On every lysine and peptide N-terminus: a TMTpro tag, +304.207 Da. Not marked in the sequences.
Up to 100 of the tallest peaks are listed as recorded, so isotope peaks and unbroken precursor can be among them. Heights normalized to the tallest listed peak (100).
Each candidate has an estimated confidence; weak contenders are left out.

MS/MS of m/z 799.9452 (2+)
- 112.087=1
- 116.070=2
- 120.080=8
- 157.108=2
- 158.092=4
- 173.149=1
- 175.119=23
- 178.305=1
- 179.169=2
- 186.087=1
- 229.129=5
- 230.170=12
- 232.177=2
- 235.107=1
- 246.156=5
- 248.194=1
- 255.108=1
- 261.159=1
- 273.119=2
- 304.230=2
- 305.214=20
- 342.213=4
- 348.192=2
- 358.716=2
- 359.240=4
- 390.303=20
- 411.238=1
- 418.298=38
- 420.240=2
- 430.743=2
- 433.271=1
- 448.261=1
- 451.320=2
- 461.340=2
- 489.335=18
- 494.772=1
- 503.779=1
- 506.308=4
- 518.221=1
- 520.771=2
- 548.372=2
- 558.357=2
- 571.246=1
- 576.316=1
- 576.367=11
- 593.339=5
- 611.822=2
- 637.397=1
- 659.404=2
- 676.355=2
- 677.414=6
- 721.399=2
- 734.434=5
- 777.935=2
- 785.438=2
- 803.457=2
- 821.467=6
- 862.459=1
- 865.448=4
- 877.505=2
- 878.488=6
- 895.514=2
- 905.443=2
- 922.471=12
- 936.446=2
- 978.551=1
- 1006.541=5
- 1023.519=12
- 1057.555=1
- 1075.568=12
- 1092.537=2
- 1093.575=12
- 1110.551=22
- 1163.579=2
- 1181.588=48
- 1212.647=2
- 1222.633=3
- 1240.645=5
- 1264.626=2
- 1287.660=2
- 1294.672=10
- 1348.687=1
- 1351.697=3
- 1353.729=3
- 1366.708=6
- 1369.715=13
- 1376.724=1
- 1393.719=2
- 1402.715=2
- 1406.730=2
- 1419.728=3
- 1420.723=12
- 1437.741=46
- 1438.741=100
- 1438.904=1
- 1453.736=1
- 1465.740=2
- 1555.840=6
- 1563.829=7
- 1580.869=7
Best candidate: LASTGSGQSFLAR
Confidence in the match: confident, 99%
Modifications: only the fixed ones
Formula: C63[13C]7H116N18[15N]2O22
Calculated mass: 1597.8749 Da
Mass error: +0.6 ppm
Explained intensity: 56%
Backbone bonds with an ion: 12 of 12
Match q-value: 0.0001
Observed mass: 1597.876 Da
Residues the ladder does not order: none
What each peak is: 112.09 = immonium R-17, 120.08 = immonium F, 157.11 = y1-18, 158.09 = y1-17, 175.12 = y1, 186.09 = internal-GQ, 229.13 = y2-17, 235.11 = internal-SF, 246.16 = y2, 255.11 = internal-SGQ-18, 261.16 = internal-FL, 273.12 = internal-SGQ, 305.21 = tag ion, 342.21 = y3-17, 348.19 = internal-SFL, 359.24 = y3, 390.30 = a1, 418.30 = b1, 461.34 = a2, 489.34 = b2, 506.31 = y4, 548.37 = a3, 558.36 = b3-18, 576.32 = y5-17, 576.37 = b3, 593.34 = y5, 659.40 = b4-18, 677.41 = b4, 721.40 = y6, 734.43 = b5, 803.46 = b6-18, 821.47 = b6, 865.45 = y8, 878.49 = b7, 905.44 = y9-17, 922.47 = y9, 978.55 = a8, 1006.54 = b8, 1023.52 = y10, 1075.57 = b9-18, 1092.54 = y11-18, 1093.58 = b9, 1110.55 = y11, 1163.58 = y12-18, 1181.59 = y12, 1212.65 = a10, 1222.63 = b10-18, 1240.65 = b10, 1353.73 = b11

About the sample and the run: The sample material stems from Mus musculus. Experimental condition: strain: C57BL/6J; genotype: wild type; mixed in run: ages 6, 15, 24 and 30 months. Proteolysis: trypsin. Instrument of acquisition: Orbitrap Fusion Lumos.